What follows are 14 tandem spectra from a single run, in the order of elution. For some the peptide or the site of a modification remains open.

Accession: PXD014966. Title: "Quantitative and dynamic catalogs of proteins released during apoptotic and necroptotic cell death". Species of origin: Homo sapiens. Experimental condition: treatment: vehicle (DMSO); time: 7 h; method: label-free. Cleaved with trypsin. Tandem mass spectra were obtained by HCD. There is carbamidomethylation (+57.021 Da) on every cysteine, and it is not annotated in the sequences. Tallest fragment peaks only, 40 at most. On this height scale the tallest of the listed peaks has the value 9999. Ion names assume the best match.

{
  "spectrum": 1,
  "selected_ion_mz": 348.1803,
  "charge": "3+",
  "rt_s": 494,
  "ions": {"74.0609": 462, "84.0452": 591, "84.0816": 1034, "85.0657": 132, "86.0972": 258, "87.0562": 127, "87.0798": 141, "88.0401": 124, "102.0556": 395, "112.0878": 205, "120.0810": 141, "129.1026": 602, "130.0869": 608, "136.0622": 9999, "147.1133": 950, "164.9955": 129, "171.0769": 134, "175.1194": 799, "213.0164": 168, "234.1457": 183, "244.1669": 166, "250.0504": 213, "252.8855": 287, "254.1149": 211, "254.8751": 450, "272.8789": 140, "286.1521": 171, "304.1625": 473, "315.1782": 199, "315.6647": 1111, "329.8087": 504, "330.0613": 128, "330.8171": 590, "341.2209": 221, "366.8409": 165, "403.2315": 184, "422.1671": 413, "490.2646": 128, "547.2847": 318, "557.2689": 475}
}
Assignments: y1 +K (147.1133) | y1^2 (74.0609) | y2 +P (244.1669) | y3 +P (341.2209) | b3 +RSA (315.1782) | y1-H2O (129.1026) | y1-NH3 (130.0869) | immonium E-H2O (84.0452) | immonium K-NH3 (84.0816) | immonium N (87.0562) | immonium E (102.0556) | immonium R-NH3 (112.0878)
Top candidate: RSAEGSNPPK - about even

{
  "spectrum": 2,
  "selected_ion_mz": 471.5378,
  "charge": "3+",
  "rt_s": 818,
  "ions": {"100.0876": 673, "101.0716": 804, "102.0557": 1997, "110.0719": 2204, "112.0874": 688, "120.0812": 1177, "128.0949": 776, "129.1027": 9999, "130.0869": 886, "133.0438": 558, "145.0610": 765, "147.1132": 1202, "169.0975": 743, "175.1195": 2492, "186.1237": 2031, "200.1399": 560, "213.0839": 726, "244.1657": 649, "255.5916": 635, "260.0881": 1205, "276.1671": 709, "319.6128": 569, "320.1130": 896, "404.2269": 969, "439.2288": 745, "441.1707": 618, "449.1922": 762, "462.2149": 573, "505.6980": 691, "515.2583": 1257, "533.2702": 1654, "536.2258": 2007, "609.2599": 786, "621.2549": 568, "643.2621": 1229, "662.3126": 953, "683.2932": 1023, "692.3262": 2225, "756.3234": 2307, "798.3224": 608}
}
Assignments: y1 +R (175.1195) | y2 +T (276.1671) | y3 +Q (404.2269) | y4 +E (533.2702) | y5 +E (662.3126) | b2 +KA (200.1399) | b5^2 +QQE[Cation:Fe] (319.6128) | y4-H2O (515.2583) | b4-NH3 (439.2288) | immonium Q (101.0716) | immonium E (102.0557) | immonium R-NH3 (112.0874)
Top candidate: KAQQELEEQTR with an iron(III) ion in place of three protons (+52.911 Da); the site is not settled - highly likely
Protein: Moesin (MSN, P26038); Taxon: Homo sapiens

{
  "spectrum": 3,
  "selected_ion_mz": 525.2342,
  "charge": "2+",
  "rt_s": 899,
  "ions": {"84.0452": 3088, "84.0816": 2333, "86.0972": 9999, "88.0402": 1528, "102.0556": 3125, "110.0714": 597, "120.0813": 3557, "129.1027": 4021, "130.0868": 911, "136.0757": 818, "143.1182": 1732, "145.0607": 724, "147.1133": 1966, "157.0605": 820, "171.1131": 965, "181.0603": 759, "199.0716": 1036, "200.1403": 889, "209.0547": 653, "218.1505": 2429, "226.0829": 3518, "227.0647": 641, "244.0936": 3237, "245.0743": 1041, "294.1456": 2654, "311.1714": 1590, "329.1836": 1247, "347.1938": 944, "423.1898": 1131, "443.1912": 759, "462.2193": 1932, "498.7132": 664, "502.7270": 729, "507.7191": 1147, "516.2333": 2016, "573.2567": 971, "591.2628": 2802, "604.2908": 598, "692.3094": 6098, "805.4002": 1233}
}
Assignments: y1 +K (147.1133) | y2 +A (218.1505) | y3 +E (347.1938) | y4 +D (462.2193) | y5 +E (591.2628) | y6 +T (692.3094) | y7 +I (805.4002) | b2 +EN[Deamidated] (245.0743) | y1-H2O (129.1027) | y1-NH3 (130.0868) | y2-H2O (200.1403) | y3-H2O (329.1836) | y5-H2O (573.2567) | b2-H2O (227.0647) | a1 (102.0556) | precursor-H2O^2 (516.2333) | immonium E-H2O (84.0452) | immonium K-NH3 (84.0816) | immonium L/I (86.0972) | immonium D (88.0402)
Top candidate: EN[Deamidated]ITEDEAK - more likely than not; or ENITEDEAK as its M+1 isotope - less likely
Protein: BRO1 domain-containing protein BROX (BROX, Q5VW32); Taxon: Homo sapiens

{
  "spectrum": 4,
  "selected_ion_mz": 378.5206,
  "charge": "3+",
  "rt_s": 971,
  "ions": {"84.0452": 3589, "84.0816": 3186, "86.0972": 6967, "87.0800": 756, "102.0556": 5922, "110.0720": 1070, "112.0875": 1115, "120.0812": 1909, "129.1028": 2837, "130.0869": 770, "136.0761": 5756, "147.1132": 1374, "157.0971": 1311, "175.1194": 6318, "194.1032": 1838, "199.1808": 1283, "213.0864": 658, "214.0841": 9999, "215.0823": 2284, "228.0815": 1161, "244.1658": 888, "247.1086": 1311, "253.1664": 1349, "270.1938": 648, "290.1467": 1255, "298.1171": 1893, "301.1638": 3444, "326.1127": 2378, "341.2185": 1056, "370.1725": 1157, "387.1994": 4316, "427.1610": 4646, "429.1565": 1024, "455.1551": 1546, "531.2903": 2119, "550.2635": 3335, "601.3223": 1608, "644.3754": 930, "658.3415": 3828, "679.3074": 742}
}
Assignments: y1 +K (147.1132) | y2 +P (244.1658) | y3 +P (341.2185) | y1-H2O (129.1028) | y1-NH3 (130.0869) | immonium K-NH3 (84.0816) | immonium Y (136.0761)
Top candidate: KDDYPSSPPK - about even

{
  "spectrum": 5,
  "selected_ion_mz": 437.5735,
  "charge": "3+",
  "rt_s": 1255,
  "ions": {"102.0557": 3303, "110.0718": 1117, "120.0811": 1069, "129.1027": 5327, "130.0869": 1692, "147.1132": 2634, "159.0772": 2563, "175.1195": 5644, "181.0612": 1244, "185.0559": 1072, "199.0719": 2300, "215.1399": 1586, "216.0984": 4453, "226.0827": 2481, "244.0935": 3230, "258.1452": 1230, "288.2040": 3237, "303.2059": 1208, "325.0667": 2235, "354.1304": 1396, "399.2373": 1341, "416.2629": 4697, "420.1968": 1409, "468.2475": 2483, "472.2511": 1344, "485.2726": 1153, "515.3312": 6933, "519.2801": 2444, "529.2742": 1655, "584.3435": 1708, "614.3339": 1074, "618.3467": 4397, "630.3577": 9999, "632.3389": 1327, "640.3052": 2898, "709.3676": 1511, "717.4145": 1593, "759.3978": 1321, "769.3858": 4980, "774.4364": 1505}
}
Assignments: y1 +K (147.1132) | y4 +PNN (472.2511) | y5 +G (529.2742) | b4 (485.2726) | b5 +V (584.3435) | y1-H2O (129.1027) | y1-NH3 (130.0869) | y7-H2O (709.3676) | b4-NH3 (468.2475) | immonium E (102.0557)
Top candidate: KIENVPTGPNNK - highly likely
Calculated monoisotopic mass: 1309.6990 Da; Explained intensity: 22%; Bond coverage: 5 of 11; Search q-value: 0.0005; Protein: Peptidyl-prolyl cis-trans isomerase H (PPIH, O43447); Taxon: Homo sapiens

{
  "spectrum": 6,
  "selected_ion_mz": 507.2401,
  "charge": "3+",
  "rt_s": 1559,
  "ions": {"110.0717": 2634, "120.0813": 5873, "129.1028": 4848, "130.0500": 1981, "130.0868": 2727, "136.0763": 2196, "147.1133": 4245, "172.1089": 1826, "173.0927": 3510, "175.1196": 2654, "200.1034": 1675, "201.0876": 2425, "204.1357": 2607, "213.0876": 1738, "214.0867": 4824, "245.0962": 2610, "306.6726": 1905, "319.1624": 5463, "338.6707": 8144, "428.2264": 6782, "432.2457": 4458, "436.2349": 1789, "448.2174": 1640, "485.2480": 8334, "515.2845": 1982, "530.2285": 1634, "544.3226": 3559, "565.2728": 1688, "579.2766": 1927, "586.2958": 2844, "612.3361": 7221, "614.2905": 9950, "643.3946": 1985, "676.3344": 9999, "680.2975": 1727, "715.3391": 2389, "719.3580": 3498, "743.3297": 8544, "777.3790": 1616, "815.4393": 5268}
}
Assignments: y1 +K (147.1133) | y3 +GD (319.1624) | y4 +I (432.2457) | y5 +M[Oxidation] (579.2766) | y6 +P (676.3344) | y6^2 (338.6707) | y7 +T (777.3790) | b4 (428.2264) | b5 +G (485.2480) | b6 +E (614.2905) | b7 +E (743.3297) | y1-H2O (129.1028) | y1-NH3 (130.0868) | y5-CH4SO (515.2845) | y6-CH4SO (612.3361) | y6-CH4SO^2 (306.6726) | a6 (586.2958) | a7 (715.3391) | internal-PM[Oxidation] (245.0962) | internal-PM[Oxidation]IGD (530.2285)
Top candidate: RVGN[Deamidated]GEETPM[Oxidation]IGDK - highly likely
Calculated monoisotopic mass: 1518.6984 Da; Explained intensity: 64%; Bond coverage: 9 of 13; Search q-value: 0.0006; Protein: Peptidyl-prolyl cis-trans isomerase FKBP5 (FKBP5, Q13451); Taxon: Homo sapiens

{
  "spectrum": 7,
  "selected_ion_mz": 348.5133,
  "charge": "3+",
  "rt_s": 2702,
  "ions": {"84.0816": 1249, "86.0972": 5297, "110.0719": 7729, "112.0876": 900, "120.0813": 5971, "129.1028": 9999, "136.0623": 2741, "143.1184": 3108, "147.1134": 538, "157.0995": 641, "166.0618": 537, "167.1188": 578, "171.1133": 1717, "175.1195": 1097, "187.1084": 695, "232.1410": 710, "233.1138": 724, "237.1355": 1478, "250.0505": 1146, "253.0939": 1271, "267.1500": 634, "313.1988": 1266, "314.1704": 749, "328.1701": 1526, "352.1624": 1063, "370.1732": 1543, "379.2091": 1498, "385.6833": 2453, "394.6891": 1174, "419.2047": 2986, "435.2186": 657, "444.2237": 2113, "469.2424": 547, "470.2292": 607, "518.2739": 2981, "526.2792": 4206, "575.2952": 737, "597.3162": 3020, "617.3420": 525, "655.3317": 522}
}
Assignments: y2 +DV (233.1138) | y3 +H (370.1732) | y4 +V (469.2424) | y7^2 +RFD (444.2237) | b2 +GV (157.0995) | b3 +R (313.1988) | b5 +FD (575.2952) | y3-H2O (352.1624) | y7-H2O^2 (435.2186) | a2 (129.1028) | internal-VH (237.1355) | internal-HD (253.0939) | internal-RFD (419.2047) | internal-VRFD (518.2739) | immonium H (110.0719) | immonium R-NH3 (112.0876) | immonium F (120.0813)
Top candidate: GVRFDVHDV - more likely than not

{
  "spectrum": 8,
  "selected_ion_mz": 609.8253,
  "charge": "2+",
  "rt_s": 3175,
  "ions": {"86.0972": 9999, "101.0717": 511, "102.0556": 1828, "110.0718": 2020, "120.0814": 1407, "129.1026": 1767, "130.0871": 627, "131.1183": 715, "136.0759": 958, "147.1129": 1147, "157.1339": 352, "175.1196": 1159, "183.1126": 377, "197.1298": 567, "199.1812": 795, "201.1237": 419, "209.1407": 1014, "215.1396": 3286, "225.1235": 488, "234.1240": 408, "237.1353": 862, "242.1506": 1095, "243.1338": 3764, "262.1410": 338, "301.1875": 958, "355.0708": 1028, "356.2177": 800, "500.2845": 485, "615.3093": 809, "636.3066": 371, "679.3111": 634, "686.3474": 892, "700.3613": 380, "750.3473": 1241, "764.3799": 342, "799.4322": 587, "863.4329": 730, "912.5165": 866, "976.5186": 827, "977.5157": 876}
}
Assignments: y1 +K (147.1129) | y2 +D (262.1410) | y5 +NM[Oxidation]L (636.3066) | y6 +N (750.3473) | y7 +I (863.4329) | y8 +L (976.5186) | b2 +IQ[Deamidated] (243.1338) | b3 +L (356.2177) | y1-H2O (129.1026) | y1-NH3 (130.0871) | y6-CH4SO (686.3474) | y7-CH4SO (799.4322) | y8-CH4SO (912.5165) | b2-H2O (225.1235) | a2 (215.1396) | immonium L/I (86.0972) | y8 iso1 (977.5157)
Top candidate: IQ[Deamidated]LINNM[Oxidation]LDK - almost certain
Calculated monoisotopic mass: 1217.6326 Da; Explained intensity: 60%; Bond coverage: 6 of 9; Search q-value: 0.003; Protein: Phosphoglycerate kinase 1 (PGK1, P00558); Taxon: Homo sapiens

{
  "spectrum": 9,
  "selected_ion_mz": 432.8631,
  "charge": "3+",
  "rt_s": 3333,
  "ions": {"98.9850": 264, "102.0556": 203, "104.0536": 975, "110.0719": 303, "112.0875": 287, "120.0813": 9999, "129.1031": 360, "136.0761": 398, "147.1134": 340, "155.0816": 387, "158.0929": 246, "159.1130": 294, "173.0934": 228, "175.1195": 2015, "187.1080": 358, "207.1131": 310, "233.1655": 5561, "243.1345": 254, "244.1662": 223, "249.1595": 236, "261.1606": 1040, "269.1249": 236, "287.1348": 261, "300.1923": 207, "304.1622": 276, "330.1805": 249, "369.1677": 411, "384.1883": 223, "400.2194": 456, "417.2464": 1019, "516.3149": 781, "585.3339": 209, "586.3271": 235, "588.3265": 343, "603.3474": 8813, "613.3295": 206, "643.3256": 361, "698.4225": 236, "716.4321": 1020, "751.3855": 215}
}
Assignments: -
Top candidate: no confident match

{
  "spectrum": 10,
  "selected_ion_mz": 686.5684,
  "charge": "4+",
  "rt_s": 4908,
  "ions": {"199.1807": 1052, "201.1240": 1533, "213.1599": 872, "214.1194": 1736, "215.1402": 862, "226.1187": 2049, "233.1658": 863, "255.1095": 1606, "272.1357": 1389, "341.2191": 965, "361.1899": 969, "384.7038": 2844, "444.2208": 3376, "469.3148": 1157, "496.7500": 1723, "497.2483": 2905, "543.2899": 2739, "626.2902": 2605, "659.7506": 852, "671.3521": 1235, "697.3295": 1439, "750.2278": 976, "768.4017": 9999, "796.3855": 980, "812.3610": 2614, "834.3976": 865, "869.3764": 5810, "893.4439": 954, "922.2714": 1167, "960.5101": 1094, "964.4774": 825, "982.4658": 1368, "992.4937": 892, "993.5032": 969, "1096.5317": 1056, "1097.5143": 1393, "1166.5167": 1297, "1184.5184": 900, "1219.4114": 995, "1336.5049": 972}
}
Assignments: y4 (444.2208) | y5 +V (543.2899) | y6 +Q (671.3521) | y7 +P (768.4017) | y7^2 (384.7038) | y10 +DNV (1096.5317) | b2 +DR (272.1357) | b4 +PQ (497.2483) | b5 +E (626.2902) | b6 +A (697.3295) | b7 +D (812.3610) | b8 +G (869.3764) | b9 +I (982.4658) | b12 +D[Cation:Fe]SV (1336.5049) | y9-NH3 (964.4774) | b2-NH3 (255.1095) | b11-H2O (1219.4114) | b12-H2O^2 (659.7506) | internal-VI (213.1599) | internal-NV (214.1194) | internal-PQ (226.1187)
Top candidate: DRPQEADGIDSVIVVDNVPQVGPDR, carrying an iron(III) ion in place of three protons (+52.911 Da) at an undetermined site - highly likely
Protein: Eukaryotic translation initiation factor 3 subunit B (EIF3B, P55884); Taxon: Homo sapiens

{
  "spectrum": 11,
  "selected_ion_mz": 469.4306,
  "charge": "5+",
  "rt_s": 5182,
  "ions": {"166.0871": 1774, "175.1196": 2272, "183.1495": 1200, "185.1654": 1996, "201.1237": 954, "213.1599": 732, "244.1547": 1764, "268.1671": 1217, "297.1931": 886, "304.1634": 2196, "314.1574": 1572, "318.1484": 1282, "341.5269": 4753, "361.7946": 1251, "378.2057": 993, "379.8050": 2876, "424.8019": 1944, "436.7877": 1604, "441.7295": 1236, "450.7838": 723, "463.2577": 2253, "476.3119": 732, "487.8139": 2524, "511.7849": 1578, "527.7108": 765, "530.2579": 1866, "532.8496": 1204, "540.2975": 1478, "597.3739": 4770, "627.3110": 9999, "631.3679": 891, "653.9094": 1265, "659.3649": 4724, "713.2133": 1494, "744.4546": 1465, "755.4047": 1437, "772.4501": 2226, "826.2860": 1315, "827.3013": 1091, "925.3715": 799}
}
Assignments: y1 +R (175.1196) | y2 +E (304.1634) | y4 +PE (530.2579) | y5 +P (627.3110) | y5^2 (314.1574) | y6 +K (755.4047) | y6^2 (378.2057) | y8^2 +GL (463.2577) | y9^2 +P (511.7849) | y9^3 (341.5269) | y10^2 +G (540.2975) | b3 +M[Oxidation]GL (318.1484) | b6 +VD[Cation:Fe]Q (713.2133) | b7 +L (826.2860) | b8 +V (925.3715) | internal-LV-CO (185.1654) | internal-LV (213.1599) | internal-PLG (268.1671)
Top candidate: M[Oxidation]GLVDQLVEPLGPGLKPPEER + an iron(III) ion in place of three protons (+52.911 Da) (site open) - highly likely
Protein: Trifunctional enzyme subunit alpha, mitochondrial (HADHA, P40939); Taxon: Homo sapiens

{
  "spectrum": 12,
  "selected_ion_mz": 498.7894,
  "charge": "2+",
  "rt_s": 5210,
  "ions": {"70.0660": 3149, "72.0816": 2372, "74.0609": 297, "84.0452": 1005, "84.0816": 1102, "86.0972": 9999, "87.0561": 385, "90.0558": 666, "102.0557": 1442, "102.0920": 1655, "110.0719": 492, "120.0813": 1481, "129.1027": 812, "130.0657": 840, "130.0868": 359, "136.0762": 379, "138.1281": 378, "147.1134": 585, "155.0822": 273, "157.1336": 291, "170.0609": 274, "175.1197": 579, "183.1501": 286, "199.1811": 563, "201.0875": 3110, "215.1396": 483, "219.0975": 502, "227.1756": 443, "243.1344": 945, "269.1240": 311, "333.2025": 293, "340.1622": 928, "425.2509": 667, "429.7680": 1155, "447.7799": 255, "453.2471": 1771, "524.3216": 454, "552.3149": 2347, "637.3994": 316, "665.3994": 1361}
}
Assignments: y1 +A (90.0558) | y2 +E (219.0975) | b2 +PG (155.0822) | b4 +GG (269.1240) | b5 +A (340.1622) | b6 +L (453.2471) | b7 +V (552.3149) | b8 +L (665.3994) | y2-H2O (201.0875) | a6 (425.2509) | a7 (524.3216) | internal-LL-CO (199.1811) | internal-LE-CO (215.1396) | internal-LL (227.1756) | internal-LE (243.1344) | immonium P (70.0660) | immonium V (72.0816) | immonium E-H2O (84.0452) | immonium L/I (86.0972) | immonium E (102.0557)
Top candidate: PGGGALVLLEA - almost certain
Calculated monoisotopic mass: 995.5651 Da; Explained intensity: 73%; Bond coverage: 8 of 10; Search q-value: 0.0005; Protein: N-acetylgalactosamine kinase (GALK2, Q01415); Taxon: Homo sapiens

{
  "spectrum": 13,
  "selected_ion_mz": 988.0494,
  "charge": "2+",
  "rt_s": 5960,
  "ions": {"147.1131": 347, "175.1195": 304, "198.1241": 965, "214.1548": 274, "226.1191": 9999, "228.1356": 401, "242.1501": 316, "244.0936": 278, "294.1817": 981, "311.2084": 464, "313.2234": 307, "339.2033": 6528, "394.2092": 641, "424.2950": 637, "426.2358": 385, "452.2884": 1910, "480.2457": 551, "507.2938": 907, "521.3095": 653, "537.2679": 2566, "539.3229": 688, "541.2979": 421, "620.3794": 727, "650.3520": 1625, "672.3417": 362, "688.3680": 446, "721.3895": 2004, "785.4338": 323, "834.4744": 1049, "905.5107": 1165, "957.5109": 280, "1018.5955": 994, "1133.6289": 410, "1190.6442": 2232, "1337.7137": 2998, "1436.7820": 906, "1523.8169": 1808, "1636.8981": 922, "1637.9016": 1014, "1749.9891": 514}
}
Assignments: y1 +K (147.1131) | y2 +F (294.1817) | y4 +GE (480.2457) | y5 +G (537.2679) | y6 +I (650.3520) | y7 +A (721.3895) | y8 +L (834.4744) | y9 +A (905.5107) | y10 +I (1018.5955) | y11 +D (1133.6289) | y12 +G (1190.6442) | y13 +F (1337.7137) | y14 +V (1436.7820) | y15 +S (1523.8169) | y16 +L (1636.8981) | y17 +I (1749.9891) | b2 +PQ (226.1191) | b3 +I (339.2033) | b4 +L (452.2884) | b5 +S (539.3229) | b9 (957.5109) | b5-H2O (521.3095) | b6-H2O (620.3794) | a2 (198.1241) | a3 (311.2084) | a4 (424.2950) | internal-QI-CO (214.1548) | internal-IGG (228.1356) | internal-QI (242.1501) | internal-GGE (244.0936) | y16 iso1 (1637.9016)
Top candidate: PQILSVFGDIALAIGGEFK - almost certain
Calculated monoisotopic mass: 1974.0826 Da; Explained intensity: 92%; Bond coverage: 16 of 18; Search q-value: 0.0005; Protein: Importin subunit beta-1 (KPNB1, Q14974); Taxon: Homo sapiens

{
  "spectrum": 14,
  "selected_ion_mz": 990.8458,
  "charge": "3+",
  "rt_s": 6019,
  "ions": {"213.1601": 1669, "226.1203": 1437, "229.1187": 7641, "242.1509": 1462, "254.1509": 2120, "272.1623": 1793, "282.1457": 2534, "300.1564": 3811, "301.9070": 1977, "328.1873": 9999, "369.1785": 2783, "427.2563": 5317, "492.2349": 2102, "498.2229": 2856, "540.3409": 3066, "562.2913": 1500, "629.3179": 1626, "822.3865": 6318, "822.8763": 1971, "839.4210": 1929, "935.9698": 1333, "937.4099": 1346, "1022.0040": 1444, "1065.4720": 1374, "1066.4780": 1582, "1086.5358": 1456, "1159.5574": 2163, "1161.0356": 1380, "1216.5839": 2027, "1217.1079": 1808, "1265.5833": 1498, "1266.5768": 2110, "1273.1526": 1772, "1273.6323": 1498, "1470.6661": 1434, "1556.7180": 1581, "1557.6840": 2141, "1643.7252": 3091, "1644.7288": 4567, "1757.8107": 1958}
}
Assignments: y7 (839.4210) | y9 +ED[Dehydrated] (1065.4720) | y11 +SL (1265.5833) | y14 +SGF (1556.7180) | y21^2 (1159.5574) | b2 +DL (229.1187) | b3 +V (328.1873) | b4 +V (427.2563) | b5 +L (540.3409) | internal-LV (213.1601) | internal-PQ (226.1203) | y9 iso1 (1066.4780) | y11 iso1 (1266.5768)
Top candidate: DLVVLLFETALLSSGFSLED[Dehydrated]PQTHSNR - less likely; or DLVVLLFETALLSSGFSLE[Dehydrated]DPQTHSNR - less likely